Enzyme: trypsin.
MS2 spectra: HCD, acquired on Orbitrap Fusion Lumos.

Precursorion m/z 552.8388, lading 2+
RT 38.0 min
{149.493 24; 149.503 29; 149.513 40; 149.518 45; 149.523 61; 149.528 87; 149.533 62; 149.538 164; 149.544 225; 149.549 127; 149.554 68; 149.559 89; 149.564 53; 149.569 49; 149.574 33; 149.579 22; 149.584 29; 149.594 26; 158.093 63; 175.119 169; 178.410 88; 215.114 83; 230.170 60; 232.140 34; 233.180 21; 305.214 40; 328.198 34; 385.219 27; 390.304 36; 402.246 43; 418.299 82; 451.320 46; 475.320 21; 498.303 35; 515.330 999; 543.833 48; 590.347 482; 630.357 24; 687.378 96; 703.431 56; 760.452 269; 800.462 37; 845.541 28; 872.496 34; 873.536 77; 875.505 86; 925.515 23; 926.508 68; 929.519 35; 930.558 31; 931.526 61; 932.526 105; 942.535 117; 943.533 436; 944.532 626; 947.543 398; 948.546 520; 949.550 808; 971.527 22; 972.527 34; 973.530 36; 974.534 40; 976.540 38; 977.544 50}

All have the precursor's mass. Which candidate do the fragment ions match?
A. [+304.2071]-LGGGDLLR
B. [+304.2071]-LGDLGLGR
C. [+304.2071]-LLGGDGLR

B fits best. Tally of matched b and y ions: 6 for A, 13 for B and 5 for C.

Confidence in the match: 0.99
Fragment annotation: 158.093 -> y(1)-NH3 | 175.119 -> y(1) | 215.114 -> y(2)-NH3 | 232.140 -> y(2) | 305.214 -> intact tag | 328.198 -> y(3)-NH3 | 385.219 -> y(4)-NH3 | 390.304 -> a(1) | 402.246 -> y(4) | 418.299 -> b(1) | 475.320 -> b(2) | 498.303 -> y(5)-NH3 | 515.330 -> y(5) | 543.833 -> prec-H2O++ | 590.347 -> b(3) | 630.357 -> y(6) | 687.378 -> y(7) | 703.431 -> b(4) | 760.452 -> b(5) | 845.541 -> a(6) | 873.536 -> b(6) | 930.558 -> b(7)